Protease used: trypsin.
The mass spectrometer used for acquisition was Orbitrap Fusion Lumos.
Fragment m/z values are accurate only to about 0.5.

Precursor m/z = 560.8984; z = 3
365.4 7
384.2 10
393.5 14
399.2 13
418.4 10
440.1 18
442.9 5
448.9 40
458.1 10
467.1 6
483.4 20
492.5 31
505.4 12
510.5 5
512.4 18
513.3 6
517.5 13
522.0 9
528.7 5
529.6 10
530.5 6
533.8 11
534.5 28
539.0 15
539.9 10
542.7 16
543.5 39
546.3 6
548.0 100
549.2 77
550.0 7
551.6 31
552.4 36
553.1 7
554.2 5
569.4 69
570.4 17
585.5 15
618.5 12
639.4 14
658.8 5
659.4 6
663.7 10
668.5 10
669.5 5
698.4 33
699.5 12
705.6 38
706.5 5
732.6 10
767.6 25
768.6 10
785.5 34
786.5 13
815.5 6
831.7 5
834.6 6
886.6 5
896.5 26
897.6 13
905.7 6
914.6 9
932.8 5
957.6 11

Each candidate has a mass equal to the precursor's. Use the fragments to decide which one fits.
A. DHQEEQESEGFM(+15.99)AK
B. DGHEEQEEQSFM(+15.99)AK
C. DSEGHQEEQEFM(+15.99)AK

Candidate A: DHQEEQESEGFM(+15.99)AK.

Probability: 0.99
Annotation: 365.4 is y3, 512.4 is y4, 569.4 is y5, 698.4 is y6, 785.5 is y7, 393.5 is y7 2+, 914.6 is y8, 458.1 is y8 2+, 522.0 is y9 2+, 510.5 is b4, 639.4 is b5, 448.9 is b7 2+, 492.5 is b8 2+, 585.5 is b10 2+, 732.6 is b12 2+, 552.4 is y5-NH3, 483.4 is b8-H2O 2+, 548.0 is b9-H2O 2+, 896.5 is b7 or y8-H2O, 513.3 is y4 M+1, 570.4 is y5 M+1, 699.5 is y6 M+1, 786.5 is y7 M+1